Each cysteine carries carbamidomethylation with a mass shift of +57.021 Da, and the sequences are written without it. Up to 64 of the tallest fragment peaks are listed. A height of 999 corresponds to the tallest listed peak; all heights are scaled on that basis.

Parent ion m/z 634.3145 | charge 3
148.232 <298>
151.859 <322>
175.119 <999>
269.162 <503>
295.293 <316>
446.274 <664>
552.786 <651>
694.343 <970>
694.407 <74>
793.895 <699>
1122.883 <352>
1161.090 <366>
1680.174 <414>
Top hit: GGSLAQPADRQQMDALSR, 90%
Mods: none; Formula: C76H129N27O28S; Theoretical neutral mass: 1899.9221 Da; Bonds covered: 5 of 17; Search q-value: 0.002; Order taken from the database: G1-L4, A5-Q6, P7-D9, R10-D14, A15-S17
Labelled peaks:
148.232 <298> "none"
151.859 <322> "none"
175.119 <999> "y1"
269.162 <503> "none"
295.293 <316> "none"
446.274 <664> "y4"
552.786 <651> "y9++"
694.343 <970> "y12++"
694.407 <74> "none"
793.895 <699> "y14++"
1122.883 <352> "none"
1161.090 <366> "none"
1680.174 <414> "none"

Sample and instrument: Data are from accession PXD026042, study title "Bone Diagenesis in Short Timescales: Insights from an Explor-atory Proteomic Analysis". The origin of the sample is Rattus rattus. Recorded for this sample: material: limb bone; extract: acid-insoluble guanidine hydrochloride extract. Digestion protease: trypsin. Instrument: Q Exactive HF.